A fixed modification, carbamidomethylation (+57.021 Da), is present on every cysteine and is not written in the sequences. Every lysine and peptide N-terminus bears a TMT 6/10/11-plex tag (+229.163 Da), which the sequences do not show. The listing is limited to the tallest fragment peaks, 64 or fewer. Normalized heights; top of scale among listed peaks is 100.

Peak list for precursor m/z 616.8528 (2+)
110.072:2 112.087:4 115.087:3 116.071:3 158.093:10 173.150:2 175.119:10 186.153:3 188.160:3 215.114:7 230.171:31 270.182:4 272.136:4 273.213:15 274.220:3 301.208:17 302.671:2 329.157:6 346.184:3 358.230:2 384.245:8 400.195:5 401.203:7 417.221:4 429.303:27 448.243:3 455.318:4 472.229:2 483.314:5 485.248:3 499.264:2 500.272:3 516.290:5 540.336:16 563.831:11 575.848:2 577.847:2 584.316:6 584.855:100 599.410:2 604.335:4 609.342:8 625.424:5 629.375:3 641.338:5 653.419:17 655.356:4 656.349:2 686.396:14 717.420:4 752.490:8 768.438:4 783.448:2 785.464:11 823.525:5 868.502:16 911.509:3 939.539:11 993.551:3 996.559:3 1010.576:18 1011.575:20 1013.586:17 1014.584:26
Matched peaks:
| m/z | ion |
|---|---|
| 175.12 | y1 +R |
| 346.18 | y4 +GGG |
| 417.22 | y5 +A |
| 516.29 | y6 +V |
| 629.38 | y7 +I |
| 686.40 | y8 +G |
| 785.46 | y9 +V |
| 301.21 | b1 +A |
| 448.24 | b2 +M(ox) |
| 604.34 | b4 +VG |
| 717.42 | b5 +I |
| 158.09 | y1-NH3 |
| 215.11 | y2-NH3 |
| 272.14 | y3-NH3 |
| 329.16 | y4-NH3 |
| 400.20 | y5-NH3 |
| 499.26 | y6-NH3 |
| 768.44 | y9-NH3 |
| 868.50 | y10-CH4SO |
| 384.25 | b2-CH4SO |
| 483.31 | b3-CH4SO |
| 540.34 | b4-CH4SO |
| 653.42 | b5-CH4SO |
| 752.49 | b6-CH4SO |
| 823.53 | b7-CH4SO |
| 273.21 | a1 |
| 584.86 | prec-CH4SO 2+ |
| 270.18 | int(VGI) |
| 112.09 | immonium R-NH3 |
| 230.17 | tag ion |
Peptide matches:
- AM(ox)VGIVAGGGR: 0.99
Formula: C49[13C]4H94N15[15N]O15S
Calculated monoisotopic mass: 1231.6910 Da
Explained intensity: 61%
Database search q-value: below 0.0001
Neutral mass: 1231.691 Da

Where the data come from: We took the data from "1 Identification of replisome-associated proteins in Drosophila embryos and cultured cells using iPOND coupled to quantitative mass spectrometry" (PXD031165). The analysed material came from Drosophila melanogaster. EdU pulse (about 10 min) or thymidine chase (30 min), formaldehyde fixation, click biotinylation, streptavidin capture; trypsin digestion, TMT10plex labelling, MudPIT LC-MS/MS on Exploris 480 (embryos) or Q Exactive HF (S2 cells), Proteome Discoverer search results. The sample: extract: iPOND streptavidin pull-down of EdU-labelled nascent chromatin; multiplexed conditions: EdU pulse and thymidine chase replicates. Peptides were generated by digestion with trypsin. The method of fragmentation was HCD.